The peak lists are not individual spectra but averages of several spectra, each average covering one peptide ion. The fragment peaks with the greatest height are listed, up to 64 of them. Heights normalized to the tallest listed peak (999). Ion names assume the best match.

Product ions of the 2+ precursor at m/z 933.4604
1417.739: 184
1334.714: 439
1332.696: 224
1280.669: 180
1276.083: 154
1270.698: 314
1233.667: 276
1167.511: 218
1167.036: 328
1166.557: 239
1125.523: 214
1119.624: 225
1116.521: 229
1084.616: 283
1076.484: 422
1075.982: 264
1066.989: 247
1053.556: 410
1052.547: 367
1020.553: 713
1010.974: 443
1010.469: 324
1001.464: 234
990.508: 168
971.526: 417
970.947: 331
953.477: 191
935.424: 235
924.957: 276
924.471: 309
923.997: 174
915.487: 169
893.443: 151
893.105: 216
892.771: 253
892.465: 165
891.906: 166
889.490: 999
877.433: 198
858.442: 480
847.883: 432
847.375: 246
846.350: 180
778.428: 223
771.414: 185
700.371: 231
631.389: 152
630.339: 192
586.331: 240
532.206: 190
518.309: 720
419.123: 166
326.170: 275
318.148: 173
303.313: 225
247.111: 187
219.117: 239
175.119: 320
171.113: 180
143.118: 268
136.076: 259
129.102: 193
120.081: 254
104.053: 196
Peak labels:
ion	m/z
y1 +R	175.119
y4 +PFV	518.309
y5 +I	631.389
y6 +M[+15.9949]	778.428
y8 +EI	1020.553
y9 +V	1119.624
y10 +N	1233.667
y11 +T	1334.714
b4	419.123
b5 +L	532.206
y11-CH4SO	1270.698
M immonium	104.053
F immonium	120.081
Proposed sequence: N[+0.9840]DMGLTNVEIM[+15.9949]IPFVR
P(correct): 0.99
Modified residues: deamidation on N1 and oxidation on M11
Order taken from the database: N1-G4, E9-I10, P13-V15

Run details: The sample analysed here came from Escherichia coli. Fragment ions were generated by HCD.